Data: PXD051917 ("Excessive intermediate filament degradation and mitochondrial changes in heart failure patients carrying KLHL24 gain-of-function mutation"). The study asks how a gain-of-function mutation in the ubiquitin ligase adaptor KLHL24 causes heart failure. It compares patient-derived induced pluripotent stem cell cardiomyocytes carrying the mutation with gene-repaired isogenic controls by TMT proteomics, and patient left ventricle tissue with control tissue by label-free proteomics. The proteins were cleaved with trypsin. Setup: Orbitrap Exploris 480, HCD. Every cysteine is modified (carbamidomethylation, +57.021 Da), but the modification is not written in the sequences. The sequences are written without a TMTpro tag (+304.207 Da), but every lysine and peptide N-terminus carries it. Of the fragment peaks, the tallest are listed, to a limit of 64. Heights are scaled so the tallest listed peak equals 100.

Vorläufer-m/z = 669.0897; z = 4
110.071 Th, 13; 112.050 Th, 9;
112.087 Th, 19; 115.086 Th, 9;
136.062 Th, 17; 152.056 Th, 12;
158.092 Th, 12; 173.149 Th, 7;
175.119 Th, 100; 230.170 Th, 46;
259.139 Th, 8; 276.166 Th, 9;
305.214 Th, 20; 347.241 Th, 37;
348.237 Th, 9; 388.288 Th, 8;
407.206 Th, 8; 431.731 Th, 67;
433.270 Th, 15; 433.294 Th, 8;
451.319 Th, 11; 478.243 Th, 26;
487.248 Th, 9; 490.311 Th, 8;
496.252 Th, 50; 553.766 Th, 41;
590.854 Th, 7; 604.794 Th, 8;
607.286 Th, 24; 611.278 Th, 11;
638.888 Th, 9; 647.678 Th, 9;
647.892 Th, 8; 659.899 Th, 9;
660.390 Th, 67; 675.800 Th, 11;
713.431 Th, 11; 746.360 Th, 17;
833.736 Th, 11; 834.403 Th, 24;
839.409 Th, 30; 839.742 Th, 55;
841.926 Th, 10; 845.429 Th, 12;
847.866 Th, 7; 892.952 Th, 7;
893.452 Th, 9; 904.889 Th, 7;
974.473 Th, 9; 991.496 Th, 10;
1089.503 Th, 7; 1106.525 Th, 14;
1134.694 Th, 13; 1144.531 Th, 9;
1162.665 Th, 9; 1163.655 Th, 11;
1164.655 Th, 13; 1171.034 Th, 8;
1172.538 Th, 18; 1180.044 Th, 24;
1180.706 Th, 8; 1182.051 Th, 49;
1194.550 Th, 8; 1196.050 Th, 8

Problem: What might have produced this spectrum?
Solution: {"QKNTNEEDDEVREAMTR": "99%"}

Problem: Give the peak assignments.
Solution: y1 at 175.119, y7^2 at 431.731, y8^2 at 496.252, y9^2 at 553.766, y4 at 478.243, y5 at 607.286, whole tag at 305.214, imm. R-NH3 at 112.087, y6-NH3 at 746.360, b1 at 433.270, y9 at 1106.525, y1-NH3 at 158.092, y7-NH3 at 845.429, y10^2 at 611.278, y11^2 at 675.800, b9^2 at 841.926, y8 at 991.496, y2 at 276.166, y8-NH3 at 974.473, y8-H2O^2 at 487.248, b2^2 at 433.294, y2-NH3 at 259.139, y3 at 407.206, b3^2 at 490.311, y15^2 at 904.889, y14^2 at 847.866, y9-NH3 at 1089.503

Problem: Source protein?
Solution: Double-strand break repair protein MRE11 (MRE11, P49959), residues 509 to 525.